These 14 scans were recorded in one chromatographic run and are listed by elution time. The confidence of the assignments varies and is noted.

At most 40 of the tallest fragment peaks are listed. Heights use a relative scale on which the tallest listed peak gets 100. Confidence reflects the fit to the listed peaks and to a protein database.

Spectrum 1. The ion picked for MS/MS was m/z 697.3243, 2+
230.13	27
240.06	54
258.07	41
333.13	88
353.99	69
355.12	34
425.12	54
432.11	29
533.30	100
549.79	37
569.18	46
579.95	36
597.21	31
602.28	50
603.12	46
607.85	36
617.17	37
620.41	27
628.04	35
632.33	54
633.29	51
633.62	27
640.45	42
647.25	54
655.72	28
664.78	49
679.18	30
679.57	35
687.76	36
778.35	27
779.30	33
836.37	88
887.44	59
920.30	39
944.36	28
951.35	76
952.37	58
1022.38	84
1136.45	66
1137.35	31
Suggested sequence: EQNADGM[Oxidation]VTVSAR
How sure: 99%
Molecular formula: C54H92N18O23S
Assignments: 533.30 = y5, 333.13 = y3, 836.37 = y8, 1022.38 = y10, 951.35 = y9, 1136.45 = y11, 952.37 = y9 isotope, 632.33 = y6, 425.12 = b4-H2O, 240.06 = b2-H2O, 569.18 = y11++, 258.07 = b2, 779.30 = y7, 1137.35 = y11 isotope, 597.21 = b6-H2O, 432.11 = y4, 944.36 = b9-H2O, 230.13 = a2

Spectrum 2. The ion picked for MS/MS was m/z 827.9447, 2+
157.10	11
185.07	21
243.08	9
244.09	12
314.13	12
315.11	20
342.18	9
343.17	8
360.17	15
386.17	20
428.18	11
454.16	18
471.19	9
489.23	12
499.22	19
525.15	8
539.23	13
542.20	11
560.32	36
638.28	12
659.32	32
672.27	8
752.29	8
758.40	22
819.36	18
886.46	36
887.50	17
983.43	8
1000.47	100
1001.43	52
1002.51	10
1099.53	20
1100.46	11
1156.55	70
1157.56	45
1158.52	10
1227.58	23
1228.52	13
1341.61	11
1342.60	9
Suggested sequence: IAENAGVNGAVVAENVK
How sure: 99%
Molecular formula: C70H119N21O25
Assignments: 1000.47 = y10, 1156.55 = y12, 1001.43 = y10 isotope, 1157.56 = y12 isotope, 560.32 = y5, 886.46 = y9, 659.32 = y6, 1227.58 = y13, 758.40 = y7, 185.07 = b2, 1099.53 = y11, 499.22 = b5, 887.50 = y9 isotope, 360.17 = y3, 1228.52 = y13 isotope, 539.23 = b6-NH3, 314.13 = b3, 638.28 = b7-NH3, 489.23 = y4, 1100.46 = y11 isotope, 428.18 = b4, 157.10 = a2, 1341.61 = y14, 542.20 = y5-H2O, 342.18 = y3-H2O, 471.19 = a5 or y4-H2O, 1342.60 = y14 isotope, 983.43 = y10-NH3, 752.29 = b8-NH3

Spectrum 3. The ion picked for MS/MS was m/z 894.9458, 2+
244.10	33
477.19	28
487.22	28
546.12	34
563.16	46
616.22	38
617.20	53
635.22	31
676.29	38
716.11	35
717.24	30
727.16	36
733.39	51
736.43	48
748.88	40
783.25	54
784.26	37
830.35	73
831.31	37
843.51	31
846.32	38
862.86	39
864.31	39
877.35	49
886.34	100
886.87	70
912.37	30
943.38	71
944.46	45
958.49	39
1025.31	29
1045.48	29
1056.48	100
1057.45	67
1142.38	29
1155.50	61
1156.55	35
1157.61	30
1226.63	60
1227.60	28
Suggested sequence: FDDNAAVIINDDKNPK
How sure: 90%
Molecular formula: C77H121N21O28
Assignments: 1056.48 = y9, 830.35 = y7, 943.38 = y8, 1057.45 = y9 isotope, 1155.50 = y10, 1226.63 = y11, 617.20 = b6-NH3, 733.39 = b7, 563.16 = b5, 944.46 = y8 isotope, 616.22 = b6-H2O, 846.32 = b8, 831.31 = y7 isotope, 1156.55 = y10 isotope, 546.12 = b5-NH3, 244.10 = y2, 1045.48 = a10, 1227.60 = y11 isotope

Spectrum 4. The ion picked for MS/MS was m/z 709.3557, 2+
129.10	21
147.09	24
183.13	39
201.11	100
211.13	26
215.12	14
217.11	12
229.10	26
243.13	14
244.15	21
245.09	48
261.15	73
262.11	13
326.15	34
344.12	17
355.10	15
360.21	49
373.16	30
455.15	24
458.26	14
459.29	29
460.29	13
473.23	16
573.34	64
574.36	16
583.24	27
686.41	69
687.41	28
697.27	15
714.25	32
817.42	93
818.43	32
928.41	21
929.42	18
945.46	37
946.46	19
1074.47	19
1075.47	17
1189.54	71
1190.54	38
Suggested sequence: EVDEQMLNVVNK
How sure: 99%
Molecular formula: C59H100N16O22S
Assignments: 201.11 = a2, 817.42 = y7, 261.15 = y2, 1189.54 = y10, 686.41 = y6, 573.34 = y5, 360.21 = y3, 1190.54 = y10 isotope, 945.46 = y8, 326.15 = b3-H2O, 714.25 = b6-H2O, 818.43 = y7 isotope, 459.29 = y4, 687.41 = y6 isotope, 583.24 = b5-H2O, 211.13 = b2-H2O, 229.10 = b2, 147.09 = y1, 455.15 = b4-H2O, 928.41 = y8-NH3, 244.15 = y2-NH3, 129.10 = y1-H2O, 1074.47 = y9, 946.46 = y8 isotope, 344.12 = b3, 1075.47 = y9 isotope, 473.23 = b4 or y8++, 574.36 = y5 isotope, 243.13 = y2-H2O

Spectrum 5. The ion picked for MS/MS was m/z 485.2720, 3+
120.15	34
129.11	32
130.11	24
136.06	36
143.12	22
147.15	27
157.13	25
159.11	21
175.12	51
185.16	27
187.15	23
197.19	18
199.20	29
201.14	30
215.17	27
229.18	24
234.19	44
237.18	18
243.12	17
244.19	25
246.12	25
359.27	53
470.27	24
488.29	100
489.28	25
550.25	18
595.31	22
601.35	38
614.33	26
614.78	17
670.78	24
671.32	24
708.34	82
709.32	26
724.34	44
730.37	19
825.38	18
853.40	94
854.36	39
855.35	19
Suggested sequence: LLRPDEEIELAR
How sure: 99%
Molecular formula: C63H108N18O21
Assignments: 488.29 = y4, 853.40 = b7, 359.27 = y3, 175.12 = y1, 724.34 = b6, 854.36 = b7 isotope, 601.35 = y5, 199.20 = a2, 614.33 = y10++, 157.13 = y1-H2O, 246.12 = y2, 489.28 = y4 isotope, 671.32 = y11++, 470.27 = y4-H2O, 229.18 = y2-NH3, 595.31 = b5, 730.37 = y6

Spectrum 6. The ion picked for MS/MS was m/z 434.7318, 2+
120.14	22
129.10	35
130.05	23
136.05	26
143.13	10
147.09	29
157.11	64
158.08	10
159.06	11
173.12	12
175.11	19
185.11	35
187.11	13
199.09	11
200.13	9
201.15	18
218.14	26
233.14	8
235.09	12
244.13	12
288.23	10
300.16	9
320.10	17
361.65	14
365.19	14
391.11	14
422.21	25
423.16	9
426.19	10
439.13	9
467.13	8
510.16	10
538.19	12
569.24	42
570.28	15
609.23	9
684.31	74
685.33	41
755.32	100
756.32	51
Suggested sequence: LADFGFAK
How sure: 50%
Could also be: IADFGFAK, probability 50%
Assignments (best match): 755.32 = y7, 684.31 = y6, 157.11 = a2, 756.32 = y7 isotope, 569.24 = y5, 685.33 = y6 isotope, 129.10 = y1-H2O, 185.11 = b2, 147.09 = y1, 218.14 = y2, 422.21 = y4, 120.14 = immonium F, 201.15 = y2-NH3, 570.28 = y5 isotope, 365.19 = y3, 300.16 = b3, 423.16 = y4 isotope

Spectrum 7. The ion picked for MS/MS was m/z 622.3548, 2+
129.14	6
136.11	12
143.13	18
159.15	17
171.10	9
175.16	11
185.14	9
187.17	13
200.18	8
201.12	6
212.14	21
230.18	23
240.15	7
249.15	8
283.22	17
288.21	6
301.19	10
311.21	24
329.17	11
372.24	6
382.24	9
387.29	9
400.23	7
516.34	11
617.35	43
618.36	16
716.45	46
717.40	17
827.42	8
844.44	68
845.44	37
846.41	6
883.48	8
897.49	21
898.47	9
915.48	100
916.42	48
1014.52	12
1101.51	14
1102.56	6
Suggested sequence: AASVAQVTEVLR
How sure: 99%
Molecular formula: C53H94N16O18
Assignments: 915.48 = y8, 844.44 = y7, 916.42 = y8 isotope, 716.45 = y6, 617.35 = y5, 845.44 = y7 isotope, 311.21 = b4-H2O, 230.18 = b3, 897.49 = y8-H2O, 212.14 = b3-H2O, 143.13 = b2, 717.40 = y6 isotope, 618.36 = y5 isotope, 1101.51 = y10, 1014.52 = y9, 175.16 = y1, 516.34 = y4, 329.17 = b4, 301.19 = a4, 382.24 = b5-H2O, 387.29 = y3, 827.42 = y7-NH3, 400.23 = b5, 1102.56 = y10 isotope, 372.24 = a5, 288.21 = y2

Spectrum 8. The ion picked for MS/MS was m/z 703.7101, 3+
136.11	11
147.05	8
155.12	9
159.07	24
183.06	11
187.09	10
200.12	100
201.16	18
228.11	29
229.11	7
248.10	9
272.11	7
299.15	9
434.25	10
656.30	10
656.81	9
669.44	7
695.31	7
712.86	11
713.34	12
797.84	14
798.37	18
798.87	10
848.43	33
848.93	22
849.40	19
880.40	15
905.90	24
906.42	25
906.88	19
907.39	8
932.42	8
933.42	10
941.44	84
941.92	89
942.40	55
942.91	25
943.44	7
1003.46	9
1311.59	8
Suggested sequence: NIADTGILPDRGPNQIWTK
How sure: 99%
Molecular formula: C93H149N27O29
Assignments: 200.12 = a2, 941.92 = y17++, 848.43 = y15++, 228.11 = b2, 906.42 = y16++, 159.07 = immonium W, 798.37 = b8, 797.84 = y14++, 713.34 = y12++, 656.30 = y11++, 434.25 = y3, 248.10 = y2, 299.15 = b3, 1311.59 = y11, 932.42 = y17-H2O++, 147.05 = y1

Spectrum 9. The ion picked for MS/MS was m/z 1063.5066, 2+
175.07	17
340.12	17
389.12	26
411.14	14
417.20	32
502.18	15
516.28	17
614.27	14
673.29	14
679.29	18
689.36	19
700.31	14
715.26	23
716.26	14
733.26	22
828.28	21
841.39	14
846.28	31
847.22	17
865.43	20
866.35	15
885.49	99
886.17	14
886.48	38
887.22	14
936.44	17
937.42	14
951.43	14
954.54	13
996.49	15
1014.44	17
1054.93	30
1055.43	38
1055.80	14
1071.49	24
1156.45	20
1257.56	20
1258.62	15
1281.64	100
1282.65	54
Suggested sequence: APNQSIEETGYAWYVGNAR
How sure: 99%
Molecular formula: C94H136N26O31
Assignments: 1055.43 = p-NH3++, 417.20 = y4, 1054.93 = p-H2O++, 1156.45 = y10, 1257.56 = y11, 865.43 = y7, 679.29 = y6, 936.44 = y8, 175.07 = y1, 516.28 = y5, 1258.62 = y11 isotope, 411.14 = b4, 841.39 = a8

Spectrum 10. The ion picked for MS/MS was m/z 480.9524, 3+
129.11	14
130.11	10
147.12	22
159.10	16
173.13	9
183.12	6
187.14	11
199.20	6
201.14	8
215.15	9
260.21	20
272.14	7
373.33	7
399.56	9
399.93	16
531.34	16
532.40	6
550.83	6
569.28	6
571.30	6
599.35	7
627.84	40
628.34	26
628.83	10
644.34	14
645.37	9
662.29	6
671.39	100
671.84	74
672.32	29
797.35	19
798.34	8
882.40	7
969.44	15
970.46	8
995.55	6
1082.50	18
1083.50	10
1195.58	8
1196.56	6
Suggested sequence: VSIRPDEISAILK
How sure: 99%
Molecular formula: C64H113N17O20
Assignments: 671.39 = y12++, 627.84 = y11++, 147.12 = y1, 260.21 = y2, 797.35 = b7, 159.10 = a2, 531.34 = y5, 644.34 = y6, 129.11 = y1-H2O, 187.14 = b2, 399.56 = b7++, 798.34 = b7 isotope, 272.14 = a3, 373.33 = y3, 571.30 = y10++, 532.40 = y5 isotope, 662.29 = y12-H2O++

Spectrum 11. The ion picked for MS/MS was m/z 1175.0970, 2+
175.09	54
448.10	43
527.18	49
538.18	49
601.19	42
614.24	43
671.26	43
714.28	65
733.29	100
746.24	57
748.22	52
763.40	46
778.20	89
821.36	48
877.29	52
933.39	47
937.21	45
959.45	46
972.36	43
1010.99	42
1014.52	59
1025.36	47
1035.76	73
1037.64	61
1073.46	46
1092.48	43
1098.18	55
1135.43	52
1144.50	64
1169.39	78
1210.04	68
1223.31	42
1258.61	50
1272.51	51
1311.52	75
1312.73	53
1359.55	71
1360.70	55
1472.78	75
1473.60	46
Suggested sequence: AMLEDM[Oxidation]AVLTNGQLITEDAGLK
How sure: 70%
Could also be: AM[Oxidation]LEDMAVLTNGQLITEDAGLK, probability 20%
Assignments (best match): 733.29 = y7, 778.20 = b7, 1472.78 = y14, 1359.55 = y13, 1144.50 = y11, 1360.70 = y13 isotope, 175.09 = a2, 877.29 = b8, 1258.61 = y12, 959.45 = y9, 1473.60 = y14 isotope, 1073.46 = b10-H2O, 972.36 = b9-H2O

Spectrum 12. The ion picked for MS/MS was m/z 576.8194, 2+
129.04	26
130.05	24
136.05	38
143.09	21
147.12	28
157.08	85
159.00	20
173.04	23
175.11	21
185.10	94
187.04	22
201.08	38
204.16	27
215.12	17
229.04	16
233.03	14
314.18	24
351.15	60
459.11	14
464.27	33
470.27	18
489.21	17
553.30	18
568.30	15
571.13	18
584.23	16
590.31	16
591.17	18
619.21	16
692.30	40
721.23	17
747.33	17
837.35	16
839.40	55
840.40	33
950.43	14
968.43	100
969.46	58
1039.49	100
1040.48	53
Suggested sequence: IAEFDILFGK
How sure: 99%
Molecular formula: C56H85N11O15
Assignments: 1039.49 = y9, 968.43 = y8, 185.10 = b2, 157.08 = a2, 351.15 = y3, 969.46 = y8 isotope, 839.40 = y7, 1040.48 = y9 isotope, 692.30 = y6, 464.27 = y4, 840.40 = y7 isotope, 147.12 = y1, 204.16 = y2, 129.04 = y1-H2O, 314.18 = b3, 187.04 = y2-NH3, 950.43 = y8-H2O

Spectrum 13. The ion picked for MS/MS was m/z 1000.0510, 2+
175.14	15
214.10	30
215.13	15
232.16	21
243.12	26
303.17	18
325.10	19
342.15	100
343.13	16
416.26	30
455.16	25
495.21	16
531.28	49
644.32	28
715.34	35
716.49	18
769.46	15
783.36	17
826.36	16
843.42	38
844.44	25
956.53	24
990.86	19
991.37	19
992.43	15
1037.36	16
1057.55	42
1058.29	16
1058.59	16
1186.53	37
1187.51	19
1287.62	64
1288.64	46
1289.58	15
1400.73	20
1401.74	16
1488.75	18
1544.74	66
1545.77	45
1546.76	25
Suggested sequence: VNQIGSLTETLQAIDLAGR
How sure: 99%
Molecular formula: C85H147N25O30
Assignments: 342.15 = b3, 1544.74 = y15, 1287.62 = y12, 531.28 = y5, 1288.64 = y12 isotope, 1545.77 = y15 isotope, 1057.55 = y10, 843.42 = y8, 1186.53 = y11, 715.34 = y7, 214.10 = b2, 416.26 = y4, 644.32 = y6, 455.16 = b4, 844.44 = y8 isotope, 956.53 = y9, 232.16 = y2, 1400.73 = y13, 325.10 = b3-NH3, 990.86 = p-H2O++, 1187.51 = y11 isotope, 716.49 = y7 isotope, 303.17 = y3, 1401.74 = y13 isotope, 826.36 = y8-NH3, 495.21 = b5-NH3, 175.14 = y1

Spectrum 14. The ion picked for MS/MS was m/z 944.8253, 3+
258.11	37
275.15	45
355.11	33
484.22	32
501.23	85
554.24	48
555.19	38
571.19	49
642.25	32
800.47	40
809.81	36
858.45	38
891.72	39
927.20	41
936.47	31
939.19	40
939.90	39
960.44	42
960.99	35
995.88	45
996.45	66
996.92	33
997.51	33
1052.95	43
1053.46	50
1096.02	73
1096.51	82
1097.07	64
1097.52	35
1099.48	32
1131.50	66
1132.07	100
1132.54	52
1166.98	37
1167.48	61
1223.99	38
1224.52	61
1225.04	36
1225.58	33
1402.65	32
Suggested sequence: SGLQNAASIAGM[Oxidation]VLTTEC[Carbamidomethyl]IVADLPEKK
How sure: 99%
Molecular formula: C120H206N32O42S2
Assignments: 1132.07 = y21++, 501.23 = y4, 1096.51 = y20++, 996.45 = y18++, 1167.48 = y22++, 1224.52 = y23++, 571.19 = b6, 275.15 = y2, 1052.95 = y19++ or b21++, 960.44 = y17++, 800.47 = y7, 858.45 = y15++, 258.11 = b3, 642.25 = b7, 1402.65 = y12

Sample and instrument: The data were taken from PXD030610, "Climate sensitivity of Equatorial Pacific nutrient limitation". Sample conditions: organism: marine plankton community; material: filtered near-surface seawater particles. Protease used: trypsin. Instrument used: Orbitrap Fusion. Fragment masses are of low resolution, good to about 0.5 m/z.